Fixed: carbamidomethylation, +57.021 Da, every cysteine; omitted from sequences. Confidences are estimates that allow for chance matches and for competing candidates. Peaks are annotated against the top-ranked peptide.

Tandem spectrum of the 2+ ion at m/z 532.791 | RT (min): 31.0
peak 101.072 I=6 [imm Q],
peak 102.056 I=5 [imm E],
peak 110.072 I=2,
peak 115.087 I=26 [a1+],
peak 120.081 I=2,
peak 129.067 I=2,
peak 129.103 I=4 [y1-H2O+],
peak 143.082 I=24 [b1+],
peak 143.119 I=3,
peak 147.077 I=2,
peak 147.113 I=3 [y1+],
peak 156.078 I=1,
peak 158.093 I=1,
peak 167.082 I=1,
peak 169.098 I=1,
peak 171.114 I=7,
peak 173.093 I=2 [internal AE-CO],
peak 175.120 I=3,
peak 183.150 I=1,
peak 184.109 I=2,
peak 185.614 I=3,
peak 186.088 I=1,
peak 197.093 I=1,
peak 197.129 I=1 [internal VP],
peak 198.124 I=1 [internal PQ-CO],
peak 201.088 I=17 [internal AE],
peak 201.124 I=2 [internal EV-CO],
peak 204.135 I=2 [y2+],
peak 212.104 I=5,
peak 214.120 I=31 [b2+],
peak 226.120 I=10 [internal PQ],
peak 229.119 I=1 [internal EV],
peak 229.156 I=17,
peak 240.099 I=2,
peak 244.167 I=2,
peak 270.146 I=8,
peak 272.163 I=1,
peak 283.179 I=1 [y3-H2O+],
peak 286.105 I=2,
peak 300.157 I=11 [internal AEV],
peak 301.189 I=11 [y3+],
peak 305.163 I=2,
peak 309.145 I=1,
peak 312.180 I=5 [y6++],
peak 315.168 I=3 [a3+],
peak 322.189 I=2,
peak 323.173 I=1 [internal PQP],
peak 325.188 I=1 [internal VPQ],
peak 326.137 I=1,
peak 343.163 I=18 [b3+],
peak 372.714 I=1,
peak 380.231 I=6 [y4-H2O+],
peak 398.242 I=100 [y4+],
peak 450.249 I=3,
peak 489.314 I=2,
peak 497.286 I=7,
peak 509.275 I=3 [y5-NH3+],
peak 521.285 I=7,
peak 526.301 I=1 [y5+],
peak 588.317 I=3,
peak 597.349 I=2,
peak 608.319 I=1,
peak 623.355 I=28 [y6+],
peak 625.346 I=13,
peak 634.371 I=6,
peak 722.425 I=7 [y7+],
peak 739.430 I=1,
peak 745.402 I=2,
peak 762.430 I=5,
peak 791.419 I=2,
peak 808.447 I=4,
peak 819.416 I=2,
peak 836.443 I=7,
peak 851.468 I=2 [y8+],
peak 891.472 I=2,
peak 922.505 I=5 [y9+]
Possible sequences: {"[Carbamyl]-VAEVPQPPGK": 0.99}
Modified residues: carbamylation on the N-terminus
Theoretical neutral mass: 1063.5662 Da
Explained intensity: 70%
Precursor neutral mass: 1063.567 Da
Order not shown by the fragments: none

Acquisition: The origin of the sample is Homo sapiens. Sample conditions: clinical group: histologically normal; time: adult; material: heart; extract: basic reversed-phase peptide fractionation; method: basic reversed-phase fractionation, LTQ Orbitrap Velos; fraction: 23. The sample was digested using trypsin. Fragmented by HCD.